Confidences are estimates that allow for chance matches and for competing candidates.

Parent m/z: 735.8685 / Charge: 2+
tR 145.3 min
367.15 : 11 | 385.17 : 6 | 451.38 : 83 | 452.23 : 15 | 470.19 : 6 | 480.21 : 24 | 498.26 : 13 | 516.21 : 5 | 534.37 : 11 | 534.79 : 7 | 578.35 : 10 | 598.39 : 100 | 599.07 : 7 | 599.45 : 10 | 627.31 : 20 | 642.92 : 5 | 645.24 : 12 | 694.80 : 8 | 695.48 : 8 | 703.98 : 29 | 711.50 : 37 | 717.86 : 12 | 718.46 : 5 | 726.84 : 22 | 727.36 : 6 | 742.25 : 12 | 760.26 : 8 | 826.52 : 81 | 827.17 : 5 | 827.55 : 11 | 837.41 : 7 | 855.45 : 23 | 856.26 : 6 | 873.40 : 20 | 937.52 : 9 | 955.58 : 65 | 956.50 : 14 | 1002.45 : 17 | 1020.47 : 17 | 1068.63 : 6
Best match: EGESLEDLM(ox)K(tmtpro) - 99%
Modifications: oxidation on M9 and a TMTpro tag on K10
Molecular formula: C55[13C]7H104N12[15N]2O24S
Theoretical neutral mass: 1469.7244 Da
Precursor error: -1.3 ppm
Explained intensity: 80%
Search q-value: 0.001
Protein: Plastin-2 (LCP1, P13796)
Observed mass: 1469.722 Da
Residues the ladder does not order: E1-G2
Assignments: 598.39 y2; 451.38 y1; 826.52 y4; 955.58 y5; 711.50 y3; 855.45 b8-H2O; 726.84 precursor-H2O++; 627.31 b6-H2O; 873.40 b8; 1002.45 b9-H2O; 1020.47 b9; 452.23 y1 isotope; 956.50 y5 isotope; 498.26 b5-H2O; 742.25 b7-H2O; 645.24 b6; 578.35 y7++; 937.52 y5-H2O; 760.26 b7; 534.79 y6++; 385.17 b4-H2O; 1068.63 y6; 856.26 b8-H2O isotope; 516.21 b5; 642.92 y8++

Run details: Origin (species): Homo sapiens. Recorded for this sample: strain: Ramos; material: cells; extract: streptavidin enrichment of probe-labelled proteins (protein-directed ABPP); method: TMT multiplex, MS3, Orbitrap; multiplexed conditions: DMSO or competitors FWG-1A, FWG-1B, FWG-2A, FWG-2B (50 µM, 3 h) followed by alkyne probes FWG-3A, FWG-3B, FWG-4A, FWG-4B (10 µM, 1 h); fraction: 02. Digest: trypsin. Fragmentation was done with CID. Fragment m/z values are accurate only to about 0.5.